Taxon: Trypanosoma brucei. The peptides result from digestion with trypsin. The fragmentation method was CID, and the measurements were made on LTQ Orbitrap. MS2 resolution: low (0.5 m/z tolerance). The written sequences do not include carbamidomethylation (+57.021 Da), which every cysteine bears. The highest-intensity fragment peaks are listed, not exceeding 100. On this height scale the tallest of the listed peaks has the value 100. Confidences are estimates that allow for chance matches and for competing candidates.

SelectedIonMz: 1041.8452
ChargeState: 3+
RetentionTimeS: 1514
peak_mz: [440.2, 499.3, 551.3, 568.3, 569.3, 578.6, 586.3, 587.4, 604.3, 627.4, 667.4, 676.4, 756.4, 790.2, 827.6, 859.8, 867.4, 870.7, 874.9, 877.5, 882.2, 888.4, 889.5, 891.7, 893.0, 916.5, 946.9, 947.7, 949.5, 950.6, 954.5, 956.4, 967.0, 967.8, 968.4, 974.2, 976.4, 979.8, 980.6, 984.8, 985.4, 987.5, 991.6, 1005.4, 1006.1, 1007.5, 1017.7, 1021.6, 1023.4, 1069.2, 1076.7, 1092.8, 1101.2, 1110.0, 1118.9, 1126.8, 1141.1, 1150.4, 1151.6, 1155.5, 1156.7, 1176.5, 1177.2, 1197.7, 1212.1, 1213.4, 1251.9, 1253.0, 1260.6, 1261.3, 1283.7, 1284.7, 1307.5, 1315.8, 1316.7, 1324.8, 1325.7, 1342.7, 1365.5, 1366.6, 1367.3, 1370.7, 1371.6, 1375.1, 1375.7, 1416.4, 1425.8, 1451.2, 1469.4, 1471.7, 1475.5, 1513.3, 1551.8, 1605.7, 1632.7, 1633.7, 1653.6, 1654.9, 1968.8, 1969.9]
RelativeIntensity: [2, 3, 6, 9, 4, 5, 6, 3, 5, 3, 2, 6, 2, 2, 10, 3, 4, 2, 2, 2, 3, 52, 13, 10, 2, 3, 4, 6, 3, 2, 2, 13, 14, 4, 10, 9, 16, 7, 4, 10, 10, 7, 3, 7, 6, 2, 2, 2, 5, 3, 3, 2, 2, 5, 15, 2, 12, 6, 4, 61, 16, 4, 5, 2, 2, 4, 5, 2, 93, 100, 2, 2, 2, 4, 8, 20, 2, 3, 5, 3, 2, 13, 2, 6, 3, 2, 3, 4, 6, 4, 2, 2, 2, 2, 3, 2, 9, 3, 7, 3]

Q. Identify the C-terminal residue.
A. Arginine (R).

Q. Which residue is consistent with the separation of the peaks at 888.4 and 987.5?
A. Measured gap 99.1 versus residue mass 99.1: a match to valine (V).

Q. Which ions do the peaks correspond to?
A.
y_6	676.4
y_8 +PD	888.4
y_9 +V	987.5
y_11 +PA	1155.5
y_14 +SGA	1370.7
y_17 +PAD	1653.6
y_17++	827.6
y_18++ +K	891.7
y_19++ +E	956.4
y_20++ +V	1005.4
y_22++ +AA	1076.7
y_23++ +E	1141.1
y_24++ +A	1176.5
y_25++ +A	1212.1
y_28++ +TQP	1375.1
y_29++ +T	1425.8
y_30++ +S	1469.4
b_6	604.3
b_14	1342.7
b_20++	949.5
b_21 +A	1968.8
b_21++	985.4
b_23++ +PA	1069.2
b_24++ +V	1118.9
b_6-H2O	586.3
b_21-NH3++ or b_21-H2O++	976.4
y_26++ or b_27++	1260.6
y_27++ or b_28++	1324.8
y_8 isotope	889.5
y_11 isotope	1156.7
y_14 isotope	1371.6
b_21 isotope	1969.9

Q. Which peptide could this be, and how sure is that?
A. VSSTTQPAAEAAVEKPADSGAPAVPDAEAETR 0.99

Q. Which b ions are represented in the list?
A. b6, b14, b20, b21, b23 and b24.

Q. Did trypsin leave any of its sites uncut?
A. No site was missed.